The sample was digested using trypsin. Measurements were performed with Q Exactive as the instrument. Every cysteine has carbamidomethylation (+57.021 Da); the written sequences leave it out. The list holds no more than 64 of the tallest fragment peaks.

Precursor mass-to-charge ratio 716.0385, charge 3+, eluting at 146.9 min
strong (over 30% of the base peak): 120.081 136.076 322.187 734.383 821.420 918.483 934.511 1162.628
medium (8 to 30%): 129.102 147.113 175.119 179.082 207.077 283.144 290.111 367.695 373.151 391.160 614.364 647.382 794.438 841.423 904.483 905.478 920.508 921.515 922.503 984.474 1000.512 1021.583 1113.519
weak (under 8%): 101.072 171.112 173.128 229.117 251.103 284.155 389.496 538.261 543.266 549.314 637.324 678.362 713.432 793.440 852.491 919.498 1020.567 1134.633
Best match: FYSGRPIIVEYSPVTDFR
Est. probability: 99%
Modified residues: none
Theoretical neutral mass: 2145.0895 Da
Mass error: +1.9 ppm
Bond coverage: 10 of 17
Residues whose order the peaks leave open: F1-Y2, S3-I7, Y11-S12, T15-D16
Peaks accounted for:
m/z 120.081: imm. F
m/z 136.076: imm. Y
m/z 175.119: y1
m/z 229.117: VE internal
m/z 251.103: YS internal
m/z 283.144: a2
m/z 322.187: y2
m/z 367.695: y6(2+)
m/z 538.261: y4
m/z 637.324: y5
m/z 734.383: y6
m/z 821.420: b7
m/z 918.483: y16(2+)
m/z 934.511: b8
m/z 984.474: y8
m/z 1113.519: y9
m/z 1134.633: a10
m/z 1162.628: b10